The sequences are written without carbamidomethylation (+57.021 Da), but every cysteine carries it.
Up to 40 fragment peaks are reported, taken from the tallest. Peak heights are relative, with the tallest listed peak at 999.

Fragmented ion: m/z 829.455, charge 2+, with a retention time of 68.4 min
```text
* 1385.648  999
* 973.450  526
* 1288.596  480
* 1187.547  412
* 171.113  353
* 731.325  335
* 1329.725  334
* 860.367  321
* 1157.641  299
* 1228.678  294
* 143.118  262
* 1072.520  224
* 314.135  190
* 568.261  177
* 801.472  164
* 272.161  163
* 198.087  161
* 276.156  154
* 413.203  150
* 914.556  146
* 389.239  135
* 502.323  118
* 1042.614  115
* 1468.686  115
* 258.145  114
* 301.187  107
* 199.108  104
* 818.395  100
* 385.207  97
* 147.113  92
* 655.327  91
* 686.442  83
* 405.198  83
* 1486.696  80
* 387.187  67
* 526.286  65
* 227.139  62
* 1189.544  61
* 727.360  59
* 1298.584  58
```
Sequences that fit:
1) GTGLTADQIDALIIEK: confident, 99%
Modifications: none
Matched intensity: 28%
Bonds covered: 11 of 15
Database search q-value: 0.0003
Measured neutral mass: 1656.895 Da
Residues whose order the peaks leave open: G1-L4, A11-L12
Assignments:
147.11  y1
198.09  b3-H2O
258.15  y2-H2O
276.16  y2
389.24  y3
502.32  y4
686.44  y6
801.47  y7
914.56  y8
1042.61  y9
1157.64  y10
1228.68  y11
1329.73  y12
Another precursor seems to contribute: GLTPTDVLEYYEEK [z=2] - b2 171.11, b3 272.16, y3 405.20, y4 568.26, y5 731.33, y6 860.37, y7 973.45, y8 1072.52, y9 1187.55, y10 1288.60, y11 1385.65, y12 1486.70

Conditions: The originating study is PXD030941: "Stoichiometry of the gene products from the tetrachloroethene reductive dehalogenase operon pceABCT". Protease for the digest: trypsin. Measured on Orbitrap Exploris 480.